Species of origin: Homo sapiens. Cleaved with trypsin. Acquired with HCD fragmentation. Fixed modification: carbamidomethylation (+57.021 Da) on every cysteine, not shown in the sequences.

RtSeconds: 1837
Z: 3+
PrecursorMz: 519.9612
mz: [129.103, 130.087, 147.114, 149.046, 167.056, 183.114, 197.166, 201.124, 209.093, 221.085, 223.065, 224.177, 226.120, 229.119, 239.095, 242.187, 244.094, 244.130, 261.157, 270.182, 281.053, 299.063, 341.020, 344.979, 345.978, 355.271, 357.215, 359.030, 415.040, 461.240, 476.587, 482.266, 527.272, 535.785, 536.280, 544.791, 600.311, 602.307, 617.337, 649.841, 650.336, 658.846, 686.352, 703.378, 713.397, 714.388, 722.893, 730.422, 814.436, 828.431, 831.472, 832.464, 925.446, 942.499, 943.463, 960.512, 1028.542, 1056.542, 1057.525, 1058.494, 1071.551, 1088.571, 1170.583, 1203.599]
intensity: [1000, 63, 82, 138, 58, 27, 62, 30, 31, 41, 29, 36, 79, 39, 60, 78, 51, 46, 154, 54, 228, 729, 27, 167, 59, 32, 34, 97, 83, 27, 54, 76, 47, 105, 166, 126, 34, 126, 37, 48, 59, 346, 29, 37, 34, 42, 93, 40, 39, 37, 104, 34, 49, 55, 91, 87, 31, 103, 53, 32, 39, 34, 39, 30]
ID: IKLDQETLRAENK 0.99
Mods: none; Elemental formula: C66H116N20O23; Monoisotopic mass: 1556.8522 Da; Precursor mass error: +6.1 ppm; Share of listed intensity explained: 55%; Bond coverage: 11 of 12; Protein: Ras-related protein Rab-32 (RAB32, Q13637); Residues: 209-221; Species: Homo sapiens; Precursor neutral mass: 1556.862 Da
Explained peaks:
m/z 129.103: y1-H2O+
m/z 658.846: y11++
m/z 536.280: y9-NH3++
m/z 261.157: y2+
m/z 602.307: y10++
m/z 544.791: y9++
m/z 535.785: y9-H2O++
m/z 831.472: y7+
m/z 722.893: y12++
m/z 960.512: y8+
m/z 147.114: y1+
m/z 242.187: b2+
m/z 482.266: y12+++
m/z 130.087: y1-NH3+
m/z 650.336: y11-NH3++
m/z 942.499: y8-H2O+
m/z 649.841: y11-H2O++
m/z 244.130: y2-NH3+
m/z 714.388: y12-NH3++
m/z 730.422: y6+
m/z 814.436: y7-NH3+
m/z 1071.551: y9-NH3+
m/z 617.337: y5+
m/z 224.177: b2-H2O+
m/z 1088.571: y9+
m/z 357.215: internal-KLD
m/z 713.397: y6-NH3+
m/z 600.311: y5-NH3+
m/z 355.271: b3+
m/z 1203.599: y10+
m/z 461.240: y4+